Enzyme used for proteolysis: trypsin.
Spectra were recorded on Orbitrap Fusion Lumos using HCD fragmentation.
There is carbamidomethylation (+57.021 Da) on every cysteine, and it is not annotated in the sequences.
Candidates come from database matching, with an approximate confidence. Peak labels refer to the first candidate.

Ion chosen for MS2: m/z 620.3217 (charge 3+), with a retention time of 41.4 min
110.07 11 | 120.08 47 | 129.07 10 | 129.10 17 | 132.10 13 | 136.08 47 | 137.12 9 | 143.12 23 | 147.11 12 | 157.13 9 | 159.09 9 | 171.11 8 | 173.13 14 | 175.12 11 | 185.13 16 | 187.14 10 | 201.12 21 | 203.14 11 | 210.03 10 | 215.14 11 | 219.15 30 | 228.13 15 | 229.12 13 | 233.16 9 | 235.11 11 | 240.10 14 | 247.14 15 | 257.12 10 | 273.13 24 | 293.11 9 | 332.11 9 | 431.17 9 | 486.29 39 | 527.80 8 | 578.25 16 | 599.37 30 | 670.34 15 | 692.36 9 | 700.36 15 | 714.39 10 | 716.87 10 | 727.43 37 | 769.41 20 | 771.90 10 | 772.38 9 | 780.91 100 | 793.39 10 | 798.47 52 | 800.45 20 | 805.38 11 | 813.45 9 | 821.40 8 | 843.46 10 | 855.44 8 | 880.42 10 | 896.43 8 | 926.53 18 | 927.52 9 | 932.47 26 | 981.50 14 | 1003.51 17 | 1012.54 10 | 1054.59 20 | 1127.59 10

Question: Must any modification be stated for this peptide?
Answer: Yes. To be listed: a heavy SILAC label on R16.

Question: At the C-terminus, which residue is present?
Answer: R, that is, arginine.

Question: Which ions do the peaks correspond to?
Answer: y_1 = 185.13 | y_4 = 486.29 | y_5 = 599.37 | y_6 = 727.43 | y_7 = 798.47 | y_8 = 926.53 | y_9 = 1054.59 | y_9^2 = 527.80 | b_2 = 247.14 | b_5 = 578.25 | b_7 = 805.38 | a_2 = 219.15 | internal SDE = 332.11 | internal SDEV = 431.17 | Imm-F = 120.08

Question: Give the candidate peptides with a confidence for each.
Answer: VFSDEVQQQAQLSTIR(+10) (99%)